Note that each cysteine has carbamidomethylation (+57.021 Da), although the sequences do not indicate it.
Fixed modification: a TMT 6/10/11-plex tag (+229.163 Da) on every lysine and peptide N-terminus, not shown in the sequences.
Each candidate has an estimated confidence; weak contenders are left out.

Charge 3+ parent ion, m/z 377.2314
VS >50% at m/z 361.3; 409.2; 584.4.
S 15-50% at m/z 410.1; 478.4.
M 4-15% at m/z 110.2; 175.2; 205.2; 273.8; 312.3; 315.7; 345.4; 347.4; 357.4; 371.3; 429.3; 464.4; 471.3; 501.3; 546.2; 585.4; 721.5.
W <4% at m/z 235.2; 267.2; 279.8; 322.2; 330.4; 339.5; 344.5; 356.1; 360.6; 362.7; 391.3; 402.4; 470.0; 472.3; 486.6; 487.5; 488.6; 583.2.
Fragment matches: 175.2 y1; 312.3 y2; 409.2 y3; 205.2 y3 2+; 546.2 y4; 273.8 y4 2+; 471.3 b3; 584.4 b4; 721.5 b5; 361.3 b5 2+; 478.4 b7 2+; 110.2 H immonium; 410.1 y3 13C; 472.3 b3 13C; 585.4 b4 13C
What it could be: {"AAVLHPHR": 0.99}
Calculated monoisotopic mass: 1128.6719 Da
Bonds covered: 5 of 7
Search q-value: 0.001
Protein: Aladin (PAPYR_3242, A0ABQ8UN41)
Residues: 77-84
Taxon: Paratrimastix pyriformis
Order not shown by the fragments: A1-V3

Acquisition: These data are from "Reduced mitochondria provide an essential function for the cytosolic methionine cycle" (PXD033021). The sample is from Paratrimastix pyriformis. Conditions of this sample: material: cells; tmt channels: differential centrifugation subcellular fractions (LOPIT). Proteins were subjected to digestion with trypsin. The mass spectrometer used was Orbitrap Fusion, with CID as the fragmentation method. Fragment tolerance: 0.5 m/z.